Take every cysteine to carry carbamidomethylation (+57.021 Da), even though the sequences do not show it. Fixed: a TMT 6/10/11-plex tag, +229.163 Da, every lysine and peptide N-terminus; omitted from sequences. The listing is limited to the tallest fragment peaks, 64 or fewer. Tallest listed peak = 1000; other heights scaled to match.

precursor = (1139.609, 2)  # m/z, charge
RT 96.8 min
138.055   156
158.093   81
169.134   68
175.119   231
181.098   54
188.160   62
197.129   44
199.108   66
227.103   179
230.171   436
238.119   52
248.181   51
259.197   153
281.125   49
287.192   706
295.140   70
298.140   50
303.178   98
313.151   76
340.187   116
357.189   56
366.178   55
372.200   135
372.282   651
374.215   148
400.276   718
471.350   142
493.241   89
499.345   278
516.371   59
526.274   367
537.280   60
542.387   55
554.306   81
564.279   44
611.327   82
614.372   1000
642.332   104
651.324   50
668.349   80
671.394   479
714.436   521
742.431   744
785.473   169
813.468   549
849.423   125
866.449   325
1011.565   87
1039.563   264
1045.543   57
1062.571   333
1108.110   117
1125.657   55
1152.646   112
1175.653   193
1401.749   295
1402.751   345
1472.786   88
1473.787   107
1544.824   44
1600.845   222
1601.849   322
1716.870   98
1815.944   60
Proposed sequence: GIVN(+0.98)GAAPELPVPTGGPM(+15.99)AGAR - about even; alternatively GIVN(+0.98)GAAPELP(+15.99)VPTGGPMAGAR - less likely; alternatively GIVN(+0.98)GAAPELPVP(+15.99)TGGPMAGAR - less likely; alternatively GIVN(+0.98)GAAPELPVPTGGP(+15.99)MAGAR - less likely
Source protein: V-type proton ATPase subunit B, brain isoform (Atp6v1b2, P62814); Taxon: Mus musculus; Neutral mass: 2277.203 Da
Explained peaks for the first candidate:
158.093	y1-NH3
169.134	int PV-CO
175.119	y1
181.098	int PT-H2O
197.129	int PV
199.108	int PT
227.103	int PE
230.171	cleaved tag
259.197	a1
287.192	b1
298.140	int APE
303.178	y3
313.151	int PTGG
340.187	int PEL
357.189	y4-NH3
372.282	a2
374.215	y4
400.276	b2
471.350	a3
499.345	b3
554.306	y6-CH4SO
611.327	y13-H2O++
614.372	b4
668.349	y8-CH4SO
671.394	b5
714.436	a6
742.431	b6
785.473	a7
813.468	b7
866.449	y10-CH4SO
1011.565	a9
1039.563	b9
1062.571	y12-CH4SO
1152.646	b10
1175.653	y13-CH4SO
1401.749	y15-CH4SO
1402.751	y15-CH4SO M+1
1472.786	y16-CH4SO
1473.787	y16-CH4SO M+1
1600.845	y18-CH4SO
1601.849	y18-CH4SO M+1

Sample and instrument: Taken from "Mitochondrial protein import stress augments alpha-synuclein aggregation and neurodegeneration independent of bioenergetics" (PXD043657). Sample from Mus musculus. Experimental condition: material: spinal cord, Triton X-100 insoluble fraction; extract: 0.5% Triton X-100 insoluble fraction. The peptides come from proteins digested with trypsin. MS used: Orbitrap Fusion Lumos.